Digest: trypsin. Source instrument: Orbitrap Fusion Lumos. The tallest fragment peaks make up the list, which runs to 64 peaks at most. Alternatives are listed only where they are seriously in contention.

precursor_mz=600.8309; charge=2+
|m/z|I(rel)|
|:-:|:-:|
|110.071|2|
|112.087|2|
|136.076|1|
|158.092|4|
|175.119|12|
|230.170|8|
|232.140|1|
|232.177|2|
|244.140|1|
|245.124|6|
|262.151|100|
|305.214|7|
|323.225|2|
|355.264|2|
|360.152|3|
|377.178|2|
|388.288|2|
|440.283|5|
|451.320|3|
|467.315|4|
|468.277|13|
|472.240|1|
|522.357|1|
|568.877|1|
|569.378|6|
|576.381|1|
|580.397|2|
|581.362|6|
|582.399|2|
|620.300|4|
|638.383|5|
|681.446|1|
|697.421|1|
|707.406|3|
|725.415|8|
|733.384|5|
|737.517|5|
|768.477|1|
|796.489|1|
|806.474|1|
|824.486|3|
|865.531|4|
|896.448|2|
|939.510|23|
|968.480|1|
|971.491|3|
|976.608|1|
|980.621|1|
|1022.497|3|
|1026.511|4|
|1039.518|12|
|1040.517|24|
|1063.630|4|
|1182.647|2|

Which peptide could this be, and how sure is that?
1) (+304.21)-YLGSVDSR: 99%

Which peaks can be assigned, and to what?
262.151 [y2] | 939.510 [b6] | 468.277 [b1] | 175.119 [y1] | 725.415 [b4] | 305.214 [tag ion] | 581.362 [b2] | 245.124 [y2-NH3] | 638.383 [b3] | 440.283 [a1] | 733.384 [y7] | 158.092 [y1-NH3] | 620.300 [y6] | 360.152 [y3-NH3] | 707.406 [b4-H2O] | 824.486 [b5] | 112.087 [imm(R-NH3)] | 377.178 [y3] | 796.489 [a5] | 697.421 [a4] | 136.076 [imm(Y)] | 244.140 [y2-H2O] | 806.474 [b5-H2O]

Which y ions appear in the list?
y1, y2, y3, y6 and y7.